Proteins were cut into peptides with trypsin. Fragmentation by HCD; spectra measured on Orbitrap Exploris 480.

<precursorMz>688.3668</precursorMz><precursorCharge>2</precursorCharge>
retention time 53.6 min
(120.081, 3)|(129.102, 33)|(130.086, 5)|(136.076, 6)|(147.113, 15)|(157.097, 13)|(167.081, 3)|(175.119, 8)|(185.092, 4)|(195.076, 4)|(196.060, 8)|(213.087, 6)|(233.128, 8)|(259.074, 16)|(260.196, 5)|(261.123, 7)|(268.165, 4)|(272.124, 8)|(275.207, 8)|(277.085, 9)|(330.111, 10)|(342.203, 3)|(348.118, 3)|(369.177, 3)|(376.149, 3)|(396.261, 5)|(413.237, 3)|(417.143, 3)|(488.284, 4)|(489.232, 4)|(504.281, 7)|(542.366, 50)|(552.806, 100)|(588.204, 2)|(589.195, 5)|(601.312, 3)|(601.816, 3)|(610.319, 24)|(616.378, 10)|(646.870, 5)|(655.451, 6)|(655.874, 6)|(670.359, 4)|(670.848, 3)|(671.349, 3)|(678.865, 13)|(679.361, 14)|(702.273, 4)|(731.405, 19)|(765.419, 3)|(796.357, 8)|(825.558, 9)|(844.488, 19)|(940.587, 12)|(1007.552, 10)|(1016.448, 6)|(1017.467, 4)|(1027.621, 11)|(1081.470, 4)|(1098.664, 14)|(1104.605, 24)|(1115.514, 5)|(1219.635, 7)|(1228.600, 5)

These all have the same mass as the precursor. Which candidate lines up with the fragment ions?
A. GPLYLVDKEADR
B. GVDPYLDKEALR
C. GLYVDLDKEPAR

Answer: B
Match counts for b and y ions: 3 for A, 15 for B and 2 for C.

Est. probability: 98%
Peak labels: a2 129.102; immonium Y 136.076; b2 157.097; y1 175.119; internal-DP-CO 185.092; internal-DP 213.087; internal-PY-CO 233.128; internal-PY 261.123; b3 272.124; b4 369.177; internal-DPY 376.149; y4 488.284; internal-DPYL 489.232; y8++ 504.281; y9++ 552.806; b11++ 601.312; b11++ 13C 601.816; y10++ 610.319; y5 616.378; precursor-H2O++ 679.361; y6 731.405; y7 844.488; y8 1007.552; y9 1104.605; y10 1219.635